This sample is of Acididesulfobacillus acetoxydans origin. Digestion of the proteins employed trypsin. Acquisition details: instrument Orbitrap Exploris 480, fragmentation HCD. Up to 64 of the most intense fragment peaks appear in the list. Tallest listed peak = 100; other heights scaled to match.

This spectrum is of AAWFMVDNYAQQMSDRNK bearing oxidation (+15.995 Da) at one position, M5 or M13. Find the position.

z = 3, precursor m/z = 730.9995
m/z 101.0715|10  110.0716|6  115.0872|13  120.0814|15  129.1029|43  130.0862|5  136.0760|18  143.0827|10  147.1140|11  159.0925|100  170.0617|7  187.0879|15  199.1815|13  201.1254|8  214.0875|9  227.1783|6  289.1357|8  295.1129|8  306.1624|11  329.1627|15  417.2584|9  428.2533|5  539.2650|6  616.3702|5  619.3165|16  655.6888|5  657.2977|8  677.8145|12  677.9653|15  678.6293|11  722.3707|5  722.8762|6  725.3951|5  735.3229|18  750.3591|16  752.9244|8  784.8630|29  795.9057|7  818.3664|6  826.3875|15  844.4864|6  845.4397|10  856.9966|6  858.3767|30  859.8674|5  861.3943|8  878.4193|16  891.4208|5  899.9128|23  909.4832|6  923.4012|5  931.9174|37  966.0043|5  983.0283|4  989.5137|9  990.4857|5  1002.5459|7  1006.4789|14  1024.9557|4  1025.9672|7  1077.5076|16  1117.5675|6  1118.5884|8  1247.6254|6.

The site is M5, and the peptide is written AAWFM[+15.9949]VDNYAQQMSDRNK. ion(s): y12²⁺ at 735.3229, y13²⁺ at 784.8630 and y7 at 878.4193 | fits: M5 | does not fit: M13.

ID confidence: confident, 99%
Annotation: 101.0715: imm. Q | 115.0872: a2 | 120.0814: imm. F | 129.1029: y1-H2O | 130.0862: y1-NH3 | 136.0760: imm. Y | 143.0827: b2 | 147.1140: y1 | 159.0925: imm. W | 295.1129: int(FM[+15.9949]) | 329.1627: b3 | 417.2584: y3 | 539.2650: y9²⁺ | 619.3165: y5 | 677.8145: y11²⁺ | 735.3229: y12²⁺ | 750.3591: y6 | 784.8630: y13²⁺ | 826.3875: y14-CH4SO²⁺ | 858.3767: y14²⁺ | 861.3943: y7-NH3 | 878.4193: y7 | 899.9128: y15-CH4SO²⁺ | 923.4012: y15-NH3²⁺ | 931.9174: y15²⁺ | 1006.4789: y8 | 1024.9557: y16²⁺ | 1077.5076: y9